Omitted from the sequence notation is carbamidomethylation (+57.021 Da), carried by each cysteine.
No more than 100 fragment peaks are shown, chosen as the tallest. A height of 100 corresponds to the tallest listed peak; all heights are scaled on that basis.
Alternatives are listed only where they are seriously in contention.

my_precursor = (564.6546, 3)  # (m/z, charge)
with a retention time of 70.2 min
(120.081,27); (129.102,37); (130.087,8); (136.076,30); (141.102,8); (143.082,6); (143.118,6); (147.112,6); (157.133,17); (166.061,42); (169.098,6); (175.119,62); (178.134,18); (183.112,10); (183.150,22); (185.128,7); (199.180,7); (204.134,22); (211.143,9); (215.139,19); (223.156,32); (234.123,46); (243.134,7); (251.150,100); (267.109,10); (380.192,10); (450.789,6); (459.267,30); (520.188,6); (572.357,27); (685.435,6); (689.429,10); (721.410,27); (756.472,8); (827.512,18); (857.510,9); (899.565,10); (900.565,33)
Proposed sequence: LHETDRIAALIGNLR (confidence 75%); LHETDRIAALIGNIR (confidence 25%)
The sequence fits with Ile and with Leu.
Neutral mass: 1690.942 Da
Peak annotations for the first candidate:
y1+ 175.119
y4+ 459.267
y5+ 572.357
y6+ 685.435
y7+ 756.472
y8+ 827.512
y13++ 721.410
b2+ 251.150
b3+ 380.192
a2+ 223.156
internal-AA 143.082
internal-IA-CO 157.133
internal-IA 185.128
internal-HE 267.109

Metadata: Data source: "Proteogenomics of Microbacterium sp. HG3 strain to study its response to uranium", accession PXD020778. The sample is from Microbacterium sp. Experimental condition: strain: HG3. Proteolytic enzyme: trypsin. Instrument = Q Exactive HF.